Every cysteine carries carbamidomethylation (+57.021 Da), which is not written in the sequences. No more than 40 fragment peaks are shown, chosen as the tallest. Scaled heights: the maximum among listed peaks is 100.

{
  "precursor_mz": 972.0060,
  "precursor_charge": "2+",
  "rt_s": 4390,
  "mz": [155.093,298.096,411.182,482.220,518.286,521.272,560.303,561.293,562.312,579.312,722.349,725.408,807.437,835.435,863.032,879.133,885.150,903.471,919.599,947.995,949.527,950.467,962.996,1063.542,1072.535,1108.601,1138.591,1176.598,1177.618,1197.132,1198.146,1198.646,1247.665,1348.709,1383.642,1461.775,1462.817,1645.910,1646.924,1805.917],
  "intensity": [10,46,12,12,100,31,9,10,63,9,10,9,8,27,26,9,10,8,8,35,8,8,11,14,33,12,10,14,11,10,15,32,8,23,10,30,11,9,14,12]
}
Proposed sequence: HCLALTALLDLGGSPNYK
Assignment confidence: very strong
Modifications: only the fixed ones
Error: -0.4 ppm
Cleavages seen: 11 of 17
From protein: SH3 and multiple ankyrin repeat domains protein 1 (SHANK1, Q9Y566)
Protein positions: 259-276
Taxon: Homo sapiens
Observed mass: 1941.997 Da
Marked peaks:
* 298.10 = b2
* 411.18 = b3
* 482.22 = b4
* 521.27 = y4
* 722.35 = y7
* 835.44 = y8
* 903.47 = y17²⁺
* 950.47 = y9
* 963.00 = parent-H2O²⁺
* 1063.54 = y10
* 1108.60 = b10
* 1247.67 = y12
* 1348.71 = y13
* 1461.78 = y14
* 1645.91 = y16
* 1646.92 = y16+i
* 1805.92 = y17

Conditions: The sample is from Homo sapiens. Recorded for this sample: strain: U2OS; treatment: hydroxyurea; time: 24 h; extract: His10-SUMO-2 conjugate purification (denaturing). Peptides were generated by digestion with trypsin. Tandem mass spectra were obtained by HCD.